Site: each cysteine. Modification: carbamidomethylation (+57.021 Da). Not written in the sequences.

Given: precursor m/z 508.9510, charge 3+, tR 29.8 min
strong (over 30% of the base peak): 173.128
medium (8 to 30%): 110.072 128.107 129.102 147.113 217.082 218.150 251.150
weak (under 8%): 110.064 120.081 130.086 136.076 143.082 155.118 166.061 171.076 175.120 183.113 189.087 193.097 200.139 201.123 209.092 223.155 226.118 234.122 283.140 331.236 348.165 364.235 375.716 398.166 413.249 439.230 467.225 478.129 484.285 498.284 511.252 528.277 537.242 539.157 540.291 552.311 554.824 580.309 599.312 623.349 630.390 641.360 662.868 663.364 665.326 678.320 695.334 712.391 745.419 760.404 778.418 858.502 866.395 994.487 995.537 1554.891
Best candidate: SISELHLDGNKIAK
How sure: very high
Not ruled out: n/a
Matched intensity: 75%; Cleavages seen: 9 of 13; From protein: Decorin (Dcn, Q01129); Precursor neutral mass: 1523.831 Da; Termini: one end was not made by the enzyme; Stretches of unproven order: S1-I2, S3-E4, G9-K11
Peaks accounted for: 110.072 -> H immonium, 129.102 -> y1-H2O, 130.086 -> y1-NH3, 147.113 -> y1, 173.128 -> a2, 183.113 -> b2-H2O, 189.087 -> internal SE-CO, 200.139 -> y2-H2O, 201.123 -> b2, 217.082 -> internal SE, 218.150 -> y2, 223.155 -> internal LH-CO, 251.150 -> internal LH, 331.236 -> y3, 364.235 -> internal LHL, 413.249 -> internal GNKI, 467.225 -> internal SELH, 498.284 -> y9++, 554.824 -> y10++, 630.390 -> y6, 662.868 -> y12++, 663.364 -> y12++ iso1, 745.419 -> y7, 858.502 -> y8

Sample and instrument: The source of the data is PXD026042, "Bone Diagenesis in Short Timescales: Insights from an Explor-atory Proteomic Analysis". Sample organism: Rattus rattus. Sample conditions: material: limb bone; extract: acid-insoluble guanidine hydrochloride extract. The protein sample was treated with trypsin for digestion. The mass spectrometer was Q Exactive HF.